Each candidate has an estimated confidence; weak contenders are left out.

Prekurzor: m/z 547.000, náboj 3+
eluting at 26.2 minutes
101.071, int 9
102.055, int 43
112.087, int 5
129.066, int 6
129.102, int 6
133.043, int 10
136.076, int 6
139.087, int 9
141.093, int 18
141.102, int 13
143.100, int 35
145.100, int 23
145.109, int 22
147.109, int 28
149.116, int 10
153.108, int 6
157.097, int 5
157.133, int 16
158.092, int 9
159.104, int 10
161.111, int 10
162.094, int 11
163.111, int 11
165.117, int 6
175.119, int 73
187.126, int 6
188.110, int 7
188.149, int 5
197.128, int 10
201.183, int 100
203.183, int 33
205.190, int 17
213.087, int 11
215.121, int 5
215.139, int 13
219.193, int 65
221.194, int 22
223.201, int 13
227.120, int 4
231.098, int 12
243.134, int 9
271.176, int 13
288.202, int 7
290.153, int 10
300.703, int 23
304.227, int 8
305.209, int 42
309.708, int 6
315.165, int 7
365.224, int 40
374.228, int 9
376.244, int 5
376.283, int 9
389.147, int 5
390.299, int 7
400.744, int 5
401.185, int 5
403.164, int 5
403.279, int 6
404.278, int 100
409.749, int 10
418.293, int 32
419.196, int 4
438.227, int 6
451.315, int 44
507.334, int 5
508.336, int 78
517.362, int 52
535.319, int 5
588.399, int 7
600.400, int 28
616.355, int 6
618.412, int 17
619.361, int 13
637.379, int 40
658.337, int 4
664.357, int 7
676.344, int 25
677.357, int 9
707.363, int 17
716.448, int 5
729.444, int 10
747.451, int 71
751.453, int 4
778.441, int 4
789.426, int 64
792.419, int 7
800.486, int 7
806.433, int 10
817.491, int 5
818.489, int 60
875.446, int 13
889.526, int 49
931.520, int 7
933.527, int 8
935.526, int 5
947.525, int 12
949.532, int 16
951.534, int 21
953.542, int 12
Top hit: [+304.2054]-VLTEAAIEGK[+304.2054], confident, 99%
Modifications: an iTRAQ 8-plex tag on the N-terminus and an iTRAQ 8-plex tag on K10 | Chemical formula: C59[13C]14H127N17[15N]2O22 | Monoisotopic mass: 1637.9813 Da | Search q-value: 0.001 | Organism: Microcystis aeruginosa | Neutral mass: 1637.978 Da
Explained peaks: 451.315 y1+; 508.336 y2+; 637.379 y3+; 404.278 b1+; 517.362 b2+; 618.412 b3+; 747.451 b4+; 818.489 b5+; 889.526 b6+; 600.400 b3-H2O+; 729.444 b4-H2O+; 376.283 a1+; 102.055 imm(E); 305.209 tag ion

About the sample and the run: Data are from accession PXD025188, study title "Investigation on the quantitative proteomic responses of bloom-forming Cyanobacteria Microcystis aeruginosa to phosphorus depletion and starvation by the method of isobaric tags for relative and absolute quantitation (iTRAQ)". The sample material stems from Microcystis aeruginosa. The digesting enzyme was trypsin. Instrument = Q Exactive HF; fragmentation = HCD.